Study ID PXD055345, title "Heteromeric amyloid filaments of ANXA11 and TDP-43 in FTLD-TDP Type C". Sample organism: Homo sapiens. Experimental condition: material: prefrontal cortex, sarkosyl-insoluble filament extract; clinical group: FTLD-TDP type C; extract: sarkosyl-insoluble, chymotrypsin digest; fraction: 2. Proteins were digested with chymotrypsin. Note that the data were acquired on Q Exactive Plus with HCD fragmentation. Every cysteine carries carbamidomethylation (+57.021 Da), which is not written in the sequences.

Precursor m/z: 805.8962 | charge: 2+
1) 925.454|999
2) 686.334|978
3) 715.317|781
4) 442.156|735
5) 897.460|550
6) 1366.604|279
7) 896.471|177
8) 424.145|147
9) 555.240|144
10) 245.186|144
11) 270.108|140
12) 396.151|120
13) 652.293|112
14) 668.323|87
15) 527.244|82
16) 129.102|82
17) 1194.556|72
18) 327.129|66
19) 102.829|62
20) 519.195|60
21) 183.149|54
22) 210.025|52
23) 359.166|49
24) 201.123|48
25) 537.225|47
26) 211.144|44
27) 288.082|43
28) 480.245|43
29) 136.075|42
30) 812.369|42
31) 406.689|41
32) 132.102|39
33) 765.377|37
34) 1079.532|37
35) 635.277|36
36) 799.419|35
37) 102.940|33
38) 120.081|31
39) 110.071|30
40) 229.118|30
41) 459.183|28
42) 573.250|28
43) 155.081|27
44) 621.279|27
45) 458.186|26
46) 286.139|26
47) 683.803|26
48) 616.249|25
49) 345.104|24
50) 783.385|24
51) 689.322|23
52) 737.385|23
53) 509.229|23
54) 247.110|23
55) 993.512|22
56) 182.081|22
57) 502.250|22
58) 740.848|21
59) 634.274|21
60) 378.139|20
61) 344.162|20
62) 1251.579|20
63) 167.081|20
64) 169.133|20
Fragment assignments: [(132.10, "y1 +L"), (245.19, "y2 +L"), (686.33, "y7"), (799.42, "y8 +L"), (896.47, "y9 +P"), (359.17, "b3 +SRD"), (519.20, "b4 +C"), (616.25, "b5 +P"), (715.32, "b6 +V"), (812.37, "b7 +P"), (406.69, "b7^2+"), (925.45, "b8 +L"), (1079.53, "b10 +PG"), (1194.56, "b11 +D"), (1251.58, "b12 +G"), (1366.60, "b13 +D"), (683.80, "b13^2+"), (668.32, "y7-H2O"), (897.46, "a8"), (155.08, "int. PG"), (183.15, "int. PL-CO"), (201.12, "int. DL-CO"), (211.14, "int. PL"), (229.12, "int. DL"), (270.11, "int. PGD"), (286.14, "int. GDL"), (288.08, "int. DGD"), (327.13, "int. PGDG"), (345.10, "int. GDGD"), (442.16, "int. PGDGD"), (480.25, "int. PLPGD"), (555.24, "int. PGDGDL")]
ID: SRDCPVPLPGDGDLL
Estimated confidence: 0.99
Runners-up: none in contention
Formula: C68H111N19O24S | Mass error: +0.5 ppm | Bonds covered: 11 of 14 | Source protein: Prostaglandin reductase 3 (PTGR3, Q8N4Q0) | Location: 52-66 | Species: Homo sapiens | Neutral mass: 1609.778 Da